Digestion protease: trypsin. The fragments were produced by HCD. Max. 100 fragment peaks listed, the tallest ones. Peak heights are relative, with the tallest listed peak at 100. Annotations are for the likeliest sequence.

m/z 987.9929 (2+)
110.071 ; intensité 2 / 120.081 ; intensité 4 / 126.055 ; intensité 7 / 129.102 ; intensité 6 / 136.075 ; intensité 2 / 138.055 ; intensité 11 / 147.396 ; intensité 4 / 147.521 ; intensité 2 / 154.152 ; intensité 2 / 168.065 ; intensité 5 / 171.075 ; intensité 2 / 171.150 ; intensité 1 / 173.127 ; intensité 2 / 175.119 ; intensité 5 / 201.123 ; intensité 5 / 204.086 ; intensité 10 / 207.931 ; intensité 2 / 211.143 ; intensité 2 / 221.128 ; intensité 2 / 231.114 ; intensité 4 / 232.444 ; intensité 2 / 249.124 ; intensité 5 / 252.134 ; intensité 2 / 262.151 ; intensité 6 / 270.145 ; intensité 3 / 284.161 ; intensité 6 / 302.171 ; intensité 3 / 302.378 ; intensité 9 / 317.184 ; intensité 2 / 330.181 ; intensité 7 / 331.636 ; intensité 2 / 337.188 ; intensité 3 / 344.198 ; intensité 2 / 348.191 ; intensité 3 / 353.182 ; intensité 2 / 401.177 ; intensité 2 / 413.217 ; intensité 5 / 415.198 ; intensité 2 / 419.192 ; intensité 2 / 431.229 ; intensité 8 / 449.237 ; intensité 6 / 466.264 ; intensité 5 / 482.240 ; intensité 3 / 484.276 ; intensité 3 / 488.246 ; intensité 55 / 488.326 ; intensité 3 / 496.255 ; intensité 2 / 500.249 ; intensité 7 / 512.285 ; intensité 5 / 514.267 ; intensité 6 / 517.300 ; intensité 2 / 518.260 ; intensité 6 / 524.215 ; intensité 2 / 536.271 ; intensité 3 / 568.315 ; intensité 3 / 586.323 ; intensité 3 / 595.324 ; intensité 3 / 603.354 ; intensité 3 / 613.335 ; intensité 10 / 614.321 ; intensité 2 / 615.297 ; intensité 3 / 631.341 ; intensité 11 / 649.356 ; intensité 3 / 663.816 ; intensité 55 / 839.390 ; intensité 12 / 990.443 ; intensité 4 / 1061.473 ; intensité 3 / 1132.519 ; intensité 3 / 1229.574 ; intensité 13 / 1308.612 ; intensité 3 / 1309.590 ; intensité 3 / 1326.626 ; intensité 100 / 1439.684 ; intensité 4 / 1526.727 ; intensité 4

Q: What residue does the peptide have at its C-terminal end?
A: Arginine, R.

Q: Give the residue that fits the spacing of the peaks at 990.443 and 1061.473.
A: Spacing 71.030 -> alanine (A), residue mass 71.037.

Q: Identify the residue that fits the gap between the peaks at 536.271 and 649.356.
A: gap=113.085; residue=leucine or isoleucine (L/I); residue mass=113.084

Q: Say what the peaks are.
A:
1326.626 → y14+
663.816 → y14++
488.246 → y4+
1229.574 → y13+
631.341 → b6-H2O+
431.229 → b4-H2O+
330.181 → b3-H2O+
518.260 → b5-H2O+
262.151 → y2+
284.161 → int(TVT-H2O)
449.237 → b4+
175.119 → y1+
249.124 → b2+
201.123 → int(TV)
120.081 → immonium F
231.114 → b2-H2O+
990.443 → y10+
1526.727 → y16+
1132.519 → y12+
302.171 → int(TVT)
1309.590 → y14-NH3+
337.188 → int(PPAA)
348.191 → b3+
615.297 → y13++
1308.612 → y14-H2O+
649.356 → b6+
536.271 → b5+
1061.473 → y11+
221.128 → a2+
211.143 → int(LP)
173.127 → int(TV-CO)

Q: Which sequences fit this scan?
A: FTVTSLPPAASAASADPESR, 0.99

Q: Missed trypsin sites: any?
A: None were missed.

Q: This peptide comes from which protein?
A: Solute carrier family 12 member 5 (Slc12a5, Q91V14, Mus musculus), residues 5 to 24 (shared; other genes: 1).